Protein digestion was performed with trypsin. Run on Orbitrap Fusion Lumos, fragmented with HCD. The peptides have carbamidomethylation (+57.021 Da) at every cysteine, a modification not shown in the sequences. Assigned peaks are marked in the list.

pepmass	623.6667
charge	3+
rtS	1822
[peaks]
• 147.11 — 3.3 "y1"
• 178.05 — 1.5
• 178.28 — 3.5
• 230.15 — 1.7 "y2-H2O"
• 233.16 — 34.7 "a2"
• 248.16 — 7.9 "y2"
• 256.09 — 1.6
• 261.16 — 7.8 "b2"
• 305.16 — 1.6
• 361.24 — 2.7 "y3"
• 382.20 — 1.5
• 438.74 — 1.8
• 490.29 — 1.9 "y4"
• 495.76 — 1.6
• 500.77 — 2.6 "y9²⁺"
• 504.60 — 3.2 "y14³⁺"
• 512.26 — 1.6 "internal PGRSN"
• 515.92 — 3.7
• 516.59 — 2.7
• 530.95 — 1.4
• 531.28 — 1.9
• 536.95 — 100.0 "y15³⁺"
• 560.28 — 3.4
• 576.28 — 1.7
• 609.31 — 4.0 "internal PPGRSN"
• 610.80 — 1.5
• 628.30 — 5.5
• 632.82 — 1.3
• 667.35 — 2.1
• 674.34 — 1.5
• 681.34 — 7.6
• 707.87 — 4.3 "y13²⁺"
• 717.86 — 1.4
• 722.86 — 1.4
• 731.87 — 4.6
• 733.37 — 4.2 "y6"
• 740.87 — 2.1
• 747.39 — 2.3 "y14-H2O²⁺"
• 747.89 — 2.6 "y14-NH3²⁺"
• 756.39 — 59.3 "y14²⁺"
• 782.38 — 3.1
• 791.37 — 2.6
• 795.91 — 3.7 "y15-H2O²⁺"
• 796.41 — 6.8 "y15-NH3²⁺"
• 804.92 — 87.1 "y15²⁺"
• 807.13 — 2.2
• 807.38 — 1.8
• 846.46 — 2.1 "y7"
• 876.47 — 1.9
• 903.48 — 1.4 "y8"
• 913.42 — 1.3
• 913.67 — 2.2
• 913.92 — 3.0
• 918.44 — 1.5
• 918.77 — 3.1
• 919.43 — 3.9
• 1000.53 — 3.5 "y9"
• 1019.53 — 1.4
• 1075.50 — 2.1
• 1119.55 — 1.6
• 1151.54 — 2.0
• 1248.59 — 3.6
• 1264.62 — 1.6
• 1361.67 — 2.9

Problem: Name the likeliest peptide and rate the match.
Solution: FIPPGRSNPGLNEEITK
Estimated confidence: 0.99